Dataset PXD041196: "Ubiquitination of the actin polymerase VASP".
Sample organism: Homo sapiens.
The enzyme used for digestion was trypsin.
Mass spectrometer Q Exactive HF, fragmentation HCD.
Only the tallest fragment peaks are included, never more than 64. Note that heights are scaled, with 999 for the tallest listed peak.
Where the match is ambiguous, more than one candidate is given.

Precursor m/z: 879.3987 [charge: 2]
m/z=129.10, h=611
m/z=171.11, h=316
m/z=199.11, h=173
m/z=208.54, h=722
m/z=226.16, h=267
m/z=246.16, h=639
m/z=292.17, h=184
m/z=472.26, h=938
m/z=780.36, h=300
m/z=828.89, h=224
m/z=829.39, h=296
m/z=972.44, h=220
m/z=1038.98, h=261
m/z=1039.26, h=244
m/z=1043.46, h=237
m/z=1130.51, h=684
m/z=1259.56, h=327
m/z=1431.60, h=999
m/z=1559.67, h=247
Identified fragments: 246.16 (y(2)) | 472.26 (y(4)) | 972.44 (y(8)) | 1043.46 (y(9)) | 1130.51 (y(10)) | 1259.56 (y(11)) | 1431.60 (y(12)) | 1559.67 (y(13)) | 780.36 (y(13) 2+) | 828.89 (y(14) 2+) | 199.11 (b(2)) | 171.11 (a(2)) | 226.16 (internal-PK) | 829.39 (y(14) 2+ M+1)
Leading candidate: TPKD(cam)ESANQEEPEAR
Probability: 70%
Lower-ranked matches: none of these (30%)
Measured neutral mass: 1756.783 Da